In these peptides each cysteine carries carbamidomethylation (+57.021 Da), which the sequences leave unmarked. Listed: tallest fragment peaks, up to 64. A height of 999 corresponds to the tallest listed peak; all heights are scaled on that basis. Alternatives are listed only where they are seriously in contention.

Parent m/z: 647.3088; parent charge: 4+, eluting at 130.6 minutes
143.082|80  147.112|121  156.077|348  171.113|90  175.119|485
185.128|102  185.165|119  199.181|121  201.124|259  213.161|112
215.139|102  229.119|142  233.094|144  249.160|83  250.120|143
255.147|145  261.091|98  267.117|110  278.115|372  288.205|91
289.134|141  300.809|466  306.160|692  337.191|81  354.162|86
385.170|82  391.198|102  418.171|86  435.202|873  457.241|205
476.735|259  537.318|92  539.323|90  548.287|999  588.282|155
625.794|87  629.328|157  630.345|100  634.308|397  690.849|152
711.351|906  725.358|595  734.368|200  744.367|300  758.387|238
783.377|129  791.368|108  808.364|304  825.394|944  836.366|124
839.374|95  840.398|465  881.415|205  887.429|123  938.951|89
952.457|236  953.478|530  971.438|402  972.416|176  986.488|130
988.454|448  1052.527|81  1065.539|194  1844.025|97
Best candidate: FRIPDDHAISDLSMYNYIEMR, probability 99%
Modified residues: none | Chemical formula: C114H172N30O35S2 | Calculated monoisotopic mass: 2585.2043 Da | Matched intensity: 66% | Bond coverage: 14 of 20 | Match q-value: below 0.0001 | Protein match: Kynurenine 3-monooxygenase (Kmo, O88867) | Taxon: Rattus norvegicus | Measured neutral mass: 2585.206 Da | Order taken from the database: F1-D6, S10-D11
Peak identities:
| m/z | ion |
|---|---|
| 548.287 | y4 |
| 825.394 | y6 |
| 711.351 | y5 |
| 435.202 | y3 |
| 306.160 | y2 |
| 725.358 | b13-H2O++ |
| 175.119 | y1 |
| 988.454 | y7 |
| 971.438 | y7-NH3 |
| 634.308 | b11++ |
| 278.115 | int YN |
| 808.364 | y6-NH3 |
| 744.367 | b6 |
| 476.735 | b8++ |
| 201.124 | int IS |
| 952.457 | b8 |
| 881.415 | b7 |
| 734.368 | b13++ |
| 1065.539 | b9 |
| 690.849 | b12++ |
| 233.094 | int EM-CO |
| 250.120 | int YN-CO |
| 229.119 | int DL |
| 289.134 | y2-NH3 |
| 791.368 | b14-NH3++ |
| 391.198 | int NYI |
| 185.128 | int AI |
| 261.091 | int EM |
| 625.794 | b11-NH3++ |
| 418.171 | y3-NH3 |

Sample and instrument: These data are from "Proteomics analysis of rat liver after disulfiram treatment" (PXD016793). The material is from Rattus norvegicus. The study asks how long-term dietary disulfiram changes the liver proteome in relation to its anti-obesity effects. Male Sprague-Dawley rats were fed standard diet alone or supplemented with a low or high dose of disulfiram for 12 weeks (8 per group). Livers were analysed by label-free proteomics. Experimental condition: strain: Sprague-Dawley; material: liver; treatment: none (standard diet alone); dose: 0 mg/kg body weight; medium: standard diet; time: 12 weeks. Protease: trypsin. Data were collected with HCD fragmentation on Q Exactive.